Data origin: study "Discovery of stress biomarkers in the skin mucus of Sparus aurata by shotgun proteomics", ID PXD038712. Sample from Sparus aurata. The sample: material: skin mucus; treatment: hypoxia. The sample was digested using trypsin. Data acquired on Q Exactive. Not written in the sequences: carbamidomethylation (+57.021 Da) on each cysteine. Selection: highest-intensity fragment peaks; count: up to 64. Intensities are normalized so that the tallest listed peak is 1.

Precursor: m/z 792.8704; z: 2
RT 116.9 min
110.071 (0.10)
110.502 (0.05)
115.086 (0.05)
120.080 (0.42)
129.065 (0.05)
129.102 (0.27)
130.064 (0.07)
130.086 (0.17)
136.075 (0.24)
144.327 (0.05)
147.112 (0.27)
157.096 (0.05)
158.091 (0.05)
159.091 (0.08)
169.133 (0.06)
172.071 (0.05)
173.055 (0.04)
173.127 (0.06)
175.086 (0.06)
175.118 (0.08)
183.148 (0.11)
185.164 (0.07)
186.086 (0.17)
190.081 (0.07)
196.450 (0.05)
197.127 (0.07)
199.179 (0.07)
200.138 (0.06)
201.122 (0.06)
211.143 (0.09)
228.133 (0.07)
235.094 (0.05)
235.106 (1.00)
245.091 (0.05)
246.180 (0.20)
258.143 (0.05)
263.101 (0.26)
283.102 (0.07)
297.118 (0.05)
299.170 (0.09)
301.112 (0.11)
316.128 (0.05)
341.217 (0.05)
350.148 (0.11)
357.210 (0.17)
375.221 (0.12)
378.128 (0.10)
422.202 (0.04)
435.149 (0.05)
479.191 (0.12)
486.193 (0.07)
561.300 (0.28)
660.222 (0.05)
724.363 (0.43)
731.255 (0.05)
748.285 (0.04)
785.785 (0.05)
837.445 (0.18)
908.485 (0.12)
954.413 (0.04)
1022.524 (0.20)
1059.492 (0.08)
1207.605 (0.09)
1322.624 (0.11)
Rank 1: DFDGQNAIYWEVK
How sure: high, 99%
Mods: none
Bonds covered: 11 of 12
Protein match: Phosphatidylcholine transfer protein (PCTP, A0A671X597)
Position in protein: 88-100
Protein's organism: Sparus aurata
Residues whose order the peaks leave open: D1-F2
Labelled peaks:
imm(F): 120.080
y_1-H2O: 129.102
y_1-NH3: 130.086
imm(Y): 136.075
y_1: 147.112
int. GQ-CO: 158.091
imm(W): 159.091
int. DG: 173.055
int. GQ: 186.086
a_2: 235.106
b_2-H2O: 245.091
y_2: 246.180
b_2: 263.101
int. NAI: 299.170
int. DGQ: 301.112
int. WE: 316.128
int. YW: 350.148
y_3-H2O: 357.210
y_3: 375.221
b_3: 378.128
b_4: 435.149
int. YWE: 479.191
y_4: 561.300
b_6-NH3: 660.222
y_5: 724.363
b_7-NH3: 731.255
b_7: 748.285
y_6: 837.445
y_7: 908.485
y_8: 1022.524
y_10: 1207.605
y_11: 1322.624